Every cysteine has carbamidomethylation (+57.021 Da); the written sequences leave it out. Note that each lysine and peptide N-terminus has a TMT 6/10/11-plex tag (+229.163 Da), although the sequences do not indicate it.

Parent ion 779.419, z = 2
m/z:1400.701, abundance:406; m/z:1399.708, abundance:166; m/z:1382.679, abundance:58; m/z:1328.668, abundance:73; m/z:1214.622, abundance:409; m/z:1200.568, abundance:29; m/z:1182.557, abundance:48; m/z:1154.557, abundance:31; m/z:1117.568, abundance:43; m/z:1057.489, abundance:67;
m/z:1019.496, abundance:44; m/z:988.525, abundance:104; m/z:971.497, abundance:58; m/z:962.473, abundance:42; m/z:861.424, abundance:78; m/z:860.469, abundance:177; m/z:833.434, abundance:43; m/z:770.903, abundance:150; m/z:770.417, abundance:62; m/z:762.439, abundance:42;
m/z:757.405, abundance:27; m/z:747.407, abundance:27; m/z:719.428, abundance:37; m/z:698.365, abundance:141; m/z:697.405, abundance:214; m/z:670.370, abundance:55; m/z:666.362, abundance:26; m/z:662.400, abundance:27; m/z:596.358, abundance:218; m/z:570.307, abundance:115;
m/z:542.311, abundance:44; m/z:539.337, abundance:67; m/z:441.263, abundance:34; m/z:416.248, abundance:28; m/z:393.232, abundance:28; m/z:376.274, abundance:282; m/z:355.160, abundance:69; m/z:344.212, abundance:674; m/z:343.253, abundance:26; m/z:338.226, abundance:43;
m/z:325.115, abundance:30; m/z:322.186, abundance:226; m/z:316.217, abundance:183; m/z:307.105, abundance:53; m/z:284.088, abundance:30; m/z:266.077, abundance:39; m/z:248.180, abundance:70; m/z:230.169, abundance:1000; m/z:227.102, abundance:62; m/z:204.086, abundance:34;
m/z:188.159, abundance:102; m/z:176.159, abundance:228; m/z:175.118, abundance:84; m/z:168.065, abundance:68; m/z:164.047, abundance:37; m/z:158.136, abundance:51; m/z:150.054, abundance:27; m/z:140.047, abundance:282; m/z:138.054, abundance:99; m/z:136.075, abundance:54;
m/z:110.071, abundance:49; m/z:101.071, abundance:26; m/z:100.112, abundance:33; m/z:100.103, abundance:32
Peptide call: NPEQYTGYK, 99%
Modified residues: only the fixed ones | Formula: C65[13C]8H110N14[15N]2O21 | Calculated mass: 1556.8241 Da | Explained intensity: 63% | Source protein: Uncharacterized protein (NEMVEDRAFT_v1g83316, A7RJ61) | Protein positions: 154-162 | Protein's organism: Nematostella vectensis | Measured neutral mass: 1556.823 Da | Stretches of unproven order: none
Peaks accounted for: 376.274 = y1; 539.337 = y2; 596.358 = y3; 697.405 = y4; 860.469 = y5; 988.525 = y6; 1117.568 = y7; 1214.622 = y8; 344.212 = b1; 441.263 = b2; 570.307 = b3; 698.365 = b4; 861.424 = b5; 962.473 = b6; 1019.496 = b7; 1182.557 = b8; 971.497 = y6-NH3; 316.217 = a1; 542.311 = a3; 670.370 = a4; 833.434 = a5; 1154.557 = a8; 770.417 = p-H2O++; 770.903 = p-NH3++; 227.102 = int PE; 355.160 = int PEQ; 101.071 = immonium Q; 136.075 = immonium Y; 230.169 = intact tag

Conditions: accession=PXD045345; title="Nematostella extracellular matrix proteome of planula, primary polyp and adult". The sample was obtained from Nematostella vectensis. Sample conditions: material: decellularized mesoglea (extracellular matrix). Cleaved with trypsin. Instrument | Q Exactive.